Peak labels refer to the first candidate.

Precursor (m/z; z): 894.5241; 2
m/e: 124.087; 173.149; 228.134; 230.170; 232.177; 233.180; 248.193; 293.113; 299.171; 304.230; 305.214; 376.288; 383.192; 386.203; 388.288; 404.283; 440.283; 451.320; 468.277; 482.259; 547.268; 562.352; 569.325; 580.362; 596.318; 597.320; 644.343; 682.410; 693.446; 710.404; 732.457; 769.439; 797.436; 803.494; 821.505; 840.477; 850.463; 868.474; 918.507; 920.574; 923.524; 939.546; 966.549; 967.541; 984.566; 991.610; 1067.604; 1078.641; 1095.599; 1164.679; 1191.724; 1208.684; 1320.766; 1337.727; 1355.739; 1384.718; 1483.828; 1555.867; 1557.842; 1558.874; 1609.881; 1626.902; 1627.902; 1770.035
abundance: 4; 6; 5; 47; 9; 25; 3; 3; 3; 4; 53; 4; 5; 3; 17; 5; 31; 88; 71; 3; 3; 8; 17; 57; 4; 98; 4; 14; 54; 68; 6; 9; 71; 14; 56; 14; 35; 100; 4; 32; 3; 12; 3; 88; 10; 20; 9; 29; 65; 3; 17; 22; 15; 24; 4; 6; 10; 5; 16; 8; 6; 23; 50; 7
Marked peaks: b5+ 868.474, b2+ 597.320, y1+ 451.320, b6+ 967.541, b1+ 468.277, b4+ 797.436, b3+ 710.404, b7+ 1095.599, y2+ 580.362, y4+ 821.505, y3+ 693.446, cleaved tag 305.214, b5-H2O+ 850.463, y5+ 920.574, a1+ 440.283, y7+ 1078.641, b9+ 1337.727, b8+ 1208.684, y6+ 991.610, a2+ 569.325, y8+ 1191.724, y9+ 1320.766, y4-H2O+ 803.494, a5+ 840.477, a3+ 682.410, a6+ 939.546, a4+ 769.439, a7+ 1067.604, y2-H2O+ 562.352, int(VQ) 228.134, int(AVQ) 299.171, int(SAVQ) 386.203
Proposed sequence: [+304.2071]-YELSAVQLEK[+304.2071] (almost certain)
Mods: a TMTpro tag on the N-terminus and a TMTpro tag on K10
Elemental formula: C69[13C]14H136N14[15N]4O24
Explained intensity: 80%
Bonds covered: 9 of 9
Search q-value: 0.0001
Order taken from the database: none

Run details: Organism of origin: Mus musculus. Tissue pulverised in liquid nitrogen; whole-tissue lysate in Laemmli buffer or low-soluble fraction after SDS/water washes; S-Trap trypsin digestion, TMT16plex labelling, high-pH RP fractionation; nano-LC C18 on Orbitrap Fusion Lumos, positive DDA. Sample conditions: strain: C57BL/6J; genotype: wild type; mixed in run: ages 6, 15, 24 and 30 months. Digest: trypsin. MS/MS acquired on Orbitrap Fusion Lumos.